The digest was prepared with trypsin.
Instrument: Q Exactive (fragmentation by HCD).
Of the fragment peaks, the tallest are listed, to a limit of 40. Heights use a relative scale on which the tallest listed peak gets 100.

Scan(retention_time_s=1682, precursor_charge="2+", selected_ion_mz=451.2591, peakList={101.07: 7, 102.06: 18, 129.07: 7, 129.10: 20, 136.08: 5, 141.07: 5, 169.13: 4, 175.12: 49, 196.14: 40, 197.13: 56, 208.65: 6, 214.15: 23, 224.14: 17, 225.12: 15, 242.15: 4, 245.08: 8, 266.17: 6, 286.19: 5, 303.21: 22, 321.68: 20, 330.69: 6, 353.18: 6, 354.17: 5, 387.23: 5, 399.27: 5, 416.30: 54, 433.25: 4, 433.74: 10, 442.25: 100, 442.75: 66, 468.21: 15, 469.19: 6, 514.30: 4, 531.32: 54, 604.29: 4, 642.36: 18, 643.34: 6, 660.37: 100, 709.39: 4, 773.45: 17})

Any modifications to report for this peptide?
The answer is no.

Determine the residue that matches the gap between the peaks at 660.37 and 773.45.
It works out to 113.08, which fits leucine or isoleucine (L/I) (residue mass 113.08).

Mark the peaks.
- 175.12: y1
- 416.30: y3
- 531.32: y4
- 266.17: y4^2
- 660.37: y5
- 330.69: y5^2
- 773.45: y6
- 387.23: y6^2
- 242.15: b2
- 399.27: y3-17
- 514.30: y4-17
- 642.36: y5-18
- 643.34: y5-17
- 321.68: y5-18^2
- 224.14: b2-18
- 225.12: b2-17
- 353.18: b3-18
- 354.17: b3-17
- 468.21: b4-18
- 469.19: b4-17
- 709.39: b6-18
- 101.07: a1
- 214.15: a2
- 442.25: parent-18^2
- 442.75: parent-17^2
- 245.08: int. ED
- 102.06: Imm-E

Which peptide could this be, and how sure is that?
QLEDKLR - 0.95

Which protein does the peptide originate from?
Coiled-coil domain-containing protein 63 (CCDC63, Q8NA47), residues 381 to 387.

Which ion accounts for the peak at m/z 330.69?
Peak m/z 330.69 -> y5^2: the last 5 residues (EDKLR), charge 2+.

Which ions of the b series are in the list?
b2.

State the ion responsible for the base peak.
For m/z 442.25, the assignment is parent-18^2: the whole peptide after loss of water.